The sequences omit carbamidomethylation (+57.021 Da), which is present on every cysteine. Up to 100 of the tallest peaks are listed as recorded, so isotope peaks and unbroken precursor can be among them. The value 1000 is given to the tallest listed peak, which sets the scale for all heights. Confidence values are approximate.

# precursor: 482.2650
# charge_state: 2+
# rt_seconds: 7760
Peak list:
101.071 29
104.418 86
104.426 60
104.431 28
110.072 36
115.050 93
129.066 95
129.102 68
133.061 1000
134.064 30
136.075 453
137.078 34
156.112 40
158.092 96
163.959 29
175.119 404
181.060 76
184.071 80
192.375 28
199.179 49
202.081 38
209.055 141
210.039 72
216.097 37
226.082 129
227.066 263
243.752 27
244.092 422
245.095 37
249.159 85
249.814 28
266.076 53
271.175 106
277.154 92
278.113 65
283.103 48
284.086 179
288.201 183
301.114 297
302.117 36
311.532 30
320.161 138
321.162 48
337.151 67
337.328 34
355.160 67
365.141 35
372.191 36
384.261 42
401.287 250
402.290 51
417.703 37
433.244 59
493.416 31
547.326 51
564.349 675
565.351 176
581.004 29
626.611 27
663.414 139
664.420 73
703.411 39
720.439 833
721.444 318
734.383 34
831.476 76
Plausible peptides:
1) DQGVYLLR, confident
Formula: C43H70N12O13 | Calculated mass: 962.5185 Da | Source protein: Aromatic-amino-acid transaminase TyrB (tyrB, A0ABR4RGW2) | Position in protein: 364-371 | Species: Bordetella bronchiseptica
Peak assignments: imm(Q) 101.071 | imm(Y) 136.075 | imm(Y) iso1 137.078 | y(1)-17 158.092 | y(1) 175.119 | a(2) 216.097 | b(2)-18 226.082 | b(2)-17 227.066 | b(2) 244.092 | b(2) iso1 245.095 | int(YL-28) 249.159 | y(2)-17 271.175 | int(YL) 277.154 | b(3)-18 283.103 | b(3)-17 284.086 | y(2) 288.201 | b(3) 301.114 | b(3) iso1 302.117 | int(GVY) 320.161 | int(GVY) iso1 321.162 | y(3)-17 384.261 | y(3) 401.287 | y(3) iso1 402.290 | int(GVYL) 433.244 | y(4)-17 547.326 | y(4) 564.349 | y(4) iso1 565.351 | y(5) 663.414 | y(5) iso1 664.420 | y(6)-17 703.411 | y(6) 720.439 | y(6) iso1 721.444 | y(7)-17 831.476

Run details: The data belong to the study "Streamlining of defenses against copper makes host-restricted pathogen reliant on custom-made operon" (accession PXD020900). The sample analysed here came from Bordetella bronchiseptica. The sample: material: cells; medium: Stainer-Scholte medium. Protein digestion was performed with trypsin. Instrument used: Q Exactive.